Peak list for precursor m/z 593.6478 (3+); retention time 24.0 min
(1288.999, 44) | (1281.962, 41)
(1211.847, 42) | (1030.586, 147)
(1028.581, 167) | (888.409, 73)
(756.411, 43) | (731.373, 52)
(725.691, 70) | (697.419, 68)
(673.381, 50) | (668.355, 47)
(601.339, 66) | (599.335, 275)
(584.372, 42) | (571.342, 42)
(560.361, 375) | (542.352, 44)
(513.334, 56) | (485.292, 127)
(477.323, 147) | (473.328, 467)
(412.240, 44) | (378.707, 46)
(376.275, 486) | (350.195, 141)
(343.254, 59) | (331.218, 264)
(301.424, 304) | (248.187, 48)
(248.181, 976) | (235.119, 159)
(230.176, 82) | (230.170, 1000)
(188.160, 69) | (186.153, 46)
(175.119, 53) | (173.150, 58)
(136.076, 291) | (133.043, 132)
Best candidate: (+229.16)-TPGNC(+57.02)EPPHSPK(+229.16), near certain
Formula: C71[13C]8H125N19[15N]2O23S
Precursor mass error: +1.6 ppm
Bonds covered: 8 of 11
Protein match: Protein cordon-bleu (Cobl, Q5NBX1)
Position in protein: 1119-1130
Measured neutral mass: 1777.922 Da
Annotation:
ion	m/z
y1+	376.275
y2+	473.328
y3+	560.361
y4+	697.419
b1+	331.218
b3+	485.292
b4+	599.335
b6+	888.409
y3-H2O+	542.352
a4+	571.342
imm C(cam)	133.043
whole tag	230.170

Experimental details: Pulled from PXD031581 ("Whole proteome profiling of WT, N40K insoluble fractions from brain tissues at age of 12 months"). Organism: Mus musculus. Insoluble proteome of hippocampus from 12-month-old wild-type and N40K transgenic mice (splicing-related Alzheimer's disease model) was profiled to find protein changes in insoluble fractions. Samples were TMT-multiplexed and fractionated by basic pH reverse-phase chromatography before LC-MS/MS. Conditions of this sample: run type: fraction series; material: hippocampus; time: 12 months of age; extract: RIPA-insoluble fraction (8 M urea, 2% SDS); tmt mix: wild type and N40K transgenic; fraction: 36. enzyme=trypsin. The spectra come from Q Exactive HF, and fragmentation was by HCD.